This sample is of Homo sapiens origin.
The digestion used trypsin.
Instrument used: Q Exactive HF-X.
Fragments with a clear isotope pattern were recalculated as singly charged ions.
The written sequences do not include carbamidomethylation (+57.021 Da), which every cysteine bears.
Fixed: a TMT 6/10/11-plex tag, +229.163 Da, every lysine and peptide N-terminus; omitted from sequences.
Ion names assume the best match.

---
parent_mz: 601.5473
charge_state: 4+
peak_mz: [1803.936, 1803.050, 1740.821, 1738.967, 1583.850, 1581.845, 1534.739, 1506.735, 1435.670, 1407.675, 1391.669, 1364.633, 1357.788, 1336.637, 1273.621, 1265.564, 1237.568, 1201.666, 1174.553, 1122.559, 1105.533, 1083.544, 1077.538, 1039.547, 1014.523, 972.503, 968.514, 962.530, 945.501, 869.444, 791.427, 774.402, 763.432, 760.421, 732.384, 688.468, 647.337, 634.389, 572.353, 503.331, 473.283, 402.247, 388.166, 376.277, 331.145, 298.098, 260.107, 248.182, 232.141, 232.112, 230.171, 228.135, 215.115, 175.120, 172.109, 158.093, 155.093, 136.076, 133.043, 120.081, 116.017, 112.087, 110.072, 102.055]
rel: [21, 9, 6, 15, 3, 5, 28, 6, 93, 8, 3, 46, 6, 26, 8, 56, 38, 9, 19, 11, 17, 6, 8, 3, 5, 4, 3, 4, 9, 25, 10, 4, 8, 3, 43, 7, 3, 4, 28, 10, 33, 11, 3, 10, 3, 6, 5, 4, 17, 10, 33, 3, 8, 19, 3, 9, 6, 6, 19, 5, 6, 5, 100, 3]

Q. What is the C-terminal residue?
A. Arginine [R].

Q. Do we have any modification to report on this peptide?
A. No, there is none to report.

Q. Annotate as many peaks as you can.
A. 175.120 y1 +R, 232.141 y2 +G, 402.247 y4 +GL, 473.283 y5 +A, 572.353 y6 +V, 732.384 y7 +C, 869.444 y8 +H, 968.514 y9 +V, 1039.547 y10 +A, 791.427 b4, 945.501 b6 +PG, 1105.533 b7 +C, 1265.564 b8 +C, 1364.633 b9 +V, 1435.670 b10 +A, 1534.739 b11 +V, 158.093 y1-NH3, 215.115 y2-NH3, 774.402 b4-NH3, 634.389 a3, 763.432 a4, 1077.538 a7, 1237.568 a8, 1336.637 a9, 1407.675 a10, 1506.735 a11, 228.135 int(VAG), 232.112 int(CV-CO), 260.107 int(CV), 298.098 int(HC), 331.145 int(CVA), 388.166 int(CVAG), 102.055 imm E, 110.072 imm H, 112.087 imm R-NH3, 120.081 imm F, 133.043 imm C(cam), 230.171 whole tag

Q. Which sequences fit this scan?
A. FREEPGCCVAVHCVAGLGR
Certainty: secure

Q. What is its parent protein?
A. Protein tyrosine phosphatase type IVA 2 (PTP4A2, Q12974), residues 89 to 107.

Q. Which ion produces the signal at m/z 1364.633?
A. m/z 1364.633 = b9; the first 9 residues (FREEPGCCV), charge 1+.